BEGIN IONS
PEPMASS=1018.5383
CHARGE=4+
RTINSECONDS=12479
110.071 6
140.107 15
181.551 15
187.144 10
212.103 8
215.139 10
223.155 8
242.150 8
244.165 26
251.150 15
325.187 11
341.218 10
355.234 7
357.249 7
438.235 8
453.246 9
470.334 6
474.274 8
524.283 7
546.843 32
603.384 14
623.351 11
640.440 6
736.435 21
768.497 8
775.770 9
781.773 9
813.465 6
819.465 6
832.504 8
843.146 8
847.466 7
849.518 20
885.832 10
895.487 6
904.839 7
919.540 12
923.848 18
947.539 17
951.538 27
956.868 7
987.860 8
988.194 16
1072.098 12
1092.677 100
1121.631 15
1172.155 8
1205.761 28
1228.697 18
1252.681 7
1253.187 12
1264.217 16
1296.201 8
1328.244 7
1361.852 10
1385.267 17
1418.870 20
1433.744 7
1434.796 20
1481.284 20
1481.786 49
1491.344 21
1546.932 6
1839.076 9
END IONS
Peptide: ALGQEGVSPATVPC(cam)ISPELLAHLLGQAMAHAPQPLLPMR
Confidence: 60%
Precursor neutral mass: 4070.124 Da
Annotation: 1481.786 (y27++ isotope), 951.538 (y8), 1481.284 (y27++), 988.194 (y27+++ isotope), 1253.187 (y23++ isotope), 987.860 (y27+++), 1296.201 (y24++), 242.150 (b3), 1252.681 (y23++), 110.071 (H immonium)

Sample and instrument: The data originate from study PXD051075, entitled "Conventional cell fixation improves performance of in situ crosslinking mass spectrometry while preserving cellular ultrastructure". Species in the dataset: Escherichia coli and Homo sapiens. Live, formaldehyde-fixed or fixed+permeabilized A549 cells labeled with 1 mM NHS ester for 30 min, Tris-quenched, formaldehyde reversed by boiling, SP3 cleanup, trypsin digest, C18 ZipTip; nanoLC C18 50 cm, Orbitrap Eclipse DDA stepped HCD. Recorded for this sample: strain: A549; material: cells; treatment: no fixation; dose: 1 mM labeling reagent; time: 30 min labeling; medium: Ham's F-12K with 10% FBS. Proteolysis: trypsin. The instrument was Orbitrap Eclipse, and the fragmentation method was HCD.